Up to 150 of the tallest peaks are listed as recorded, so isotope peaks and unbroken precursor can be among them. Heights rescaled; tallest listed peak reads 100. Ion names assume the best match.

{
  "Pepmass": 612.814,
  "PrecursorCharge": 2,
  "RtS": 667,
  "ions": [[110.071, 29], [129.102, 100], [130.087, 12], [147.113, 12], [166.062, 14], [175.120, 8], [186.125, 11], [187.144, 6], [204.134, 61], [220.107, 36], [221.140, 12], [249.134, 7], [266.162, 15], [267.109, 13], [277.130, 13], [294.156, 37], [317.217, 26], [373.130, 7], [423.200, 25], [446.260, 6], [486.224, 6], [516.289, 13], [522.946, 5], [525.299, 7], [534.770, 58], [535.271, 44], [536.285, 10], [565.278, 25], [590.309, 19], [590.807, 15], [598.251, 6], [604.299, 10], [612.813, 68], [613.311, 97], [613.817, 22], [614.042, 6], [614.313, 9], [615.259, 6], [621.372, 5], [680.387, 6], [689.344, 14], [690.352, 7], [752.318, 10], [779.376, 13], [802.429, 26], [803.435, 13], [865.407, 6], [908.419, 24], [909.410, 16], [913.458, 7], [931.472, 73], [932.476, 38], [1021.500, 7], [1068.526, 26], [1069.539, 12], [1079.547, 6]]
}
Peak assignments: y(1) (147.113) | y(2) (204.134) | y(3) (317.217) | y(4) (446.260) | y(6) (689.344) | y(7) (802.429) | y(8) (931.472) | y(9) (1068.526) | y(9)(2+) (534.770) | b(2) (294.156) | b(3) (423.200) | b(4) (536.285) | b(6) (779.376) | b(7) (908.419) | b(8) (1021.500) | y(1)-17 (130.087) | y(2)-18 (186.125) | y(8)-18 (913.458) | a(1) (129.102) | a(2) (266.162) | precursor-17(2+) (604.299) | precursor(2+) (612.813) | int HE (267.109) | Imm-H (110.071) | y(9)(2+) iso1 (535.271) | precursor(2+) iso1 (613.311) | precursor(2+) iso2 (613.817) | precursor(2+) iso3 (614.313) | y(6) iso1 (690.352) | y(7) iso1 (803.435) | y(8) iso1 (932.476)
Top candidate: (cam)-VHELNEEIGK (confidence 75%)
Measured neutral mass: 1223.613 Da

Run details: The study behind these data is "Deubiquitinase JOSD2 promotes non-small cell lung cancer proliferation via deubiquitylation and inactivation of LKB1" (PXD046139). Sample species: Homo sapiens. Recorded for this sample: material: cell lysate affinity pull-down. Digestion enzyme: trypsin. Recorded with HCD fragmentation (instrument: Q Exactive Plus).